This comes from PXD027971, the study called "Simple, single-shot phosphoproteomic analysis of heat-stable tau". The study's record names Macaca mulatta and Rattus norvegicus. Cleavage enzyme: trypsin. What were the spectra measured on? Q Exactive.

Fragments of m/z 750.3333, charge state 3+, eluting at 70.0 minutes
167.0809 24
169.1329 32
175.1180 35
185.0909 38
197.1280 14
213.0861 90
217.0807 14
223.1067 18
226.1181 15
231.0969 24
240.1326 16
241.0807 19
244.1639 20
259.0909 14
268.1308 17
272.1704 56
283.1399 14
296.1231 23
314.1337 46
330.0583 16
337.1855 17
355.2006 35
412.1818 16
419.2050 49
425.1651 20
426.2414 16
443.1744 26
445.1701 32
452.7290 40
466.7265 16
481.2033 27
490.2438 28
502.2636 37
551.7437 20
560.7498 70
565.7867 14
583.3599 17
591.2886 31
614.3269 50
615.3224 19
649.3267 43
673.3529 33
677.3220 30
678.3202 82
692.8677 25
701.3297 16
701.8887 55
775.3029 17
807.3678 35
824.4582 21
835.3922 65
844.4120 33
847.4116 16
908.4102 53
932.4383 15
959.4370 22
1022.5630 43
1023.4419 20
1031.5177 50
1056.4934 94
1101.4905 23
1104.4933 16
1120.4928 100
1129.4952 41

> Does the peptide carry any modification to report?
Yes, it bears phosphorylation on S9 and oxidation on M20.

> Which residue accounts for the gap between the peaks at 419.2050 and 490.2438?
Between the peaks lies a gap of 71.0388, matching alanine (A), for which the residue mass is 71.0371.

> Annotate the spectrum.
1120.4928 is y10 | 1056.4934 is y10-CH4SO | 678.3202 is y6 | 560.7498 is y10^2 | 835.3922 is b9-H3PO4 | 908.4102 is y8 | 1031.5177 is b11-H3PO4 | 614.3269 is y6-CH4SO | 419.2050 is y3 | 314.1337 is internal PDT | 1129.4952 is b11 | 355.2006 is b4 | 807.3678 is y7 | 175.1180 is y1 | 844.4120 is y8-CH4SO | 169.1329 is a2 | 591.2886 is y5 | 490.2438 is y4 | 443.1744 is internal PDTE | 296.1231 is internal PDT-H2O | 1101.4905 is a11 | 959.4370 is y9-CH4SO | 1023.4419 is y9 | 551.7437 is y10-H2O^2 | 337.1855 is b4-H2O | 412.1818 is internal PGQE | 226.1181 is internal APG | 932.4383 is b10-H3PO4 | 283.1399 is internal PGQ | 197.1280 is b2

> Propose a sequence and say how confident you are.
#1 VPSAPGQES[Phospho]PVPDTESTAPM[Oxidation]R 90%
#2 VPS[Phospho]APGQESPVPDTESTAPM[Oxidation]R 10%

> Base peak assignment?
That's y10 at m/z 1120.4928, in other words the last 10 residues (PDTESTAPMR), charge 1+.

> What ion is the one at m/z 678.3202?
The ion observed at m/z 678.3202 is y6. It represents the last 6 residues (STAPMR), charge 1+.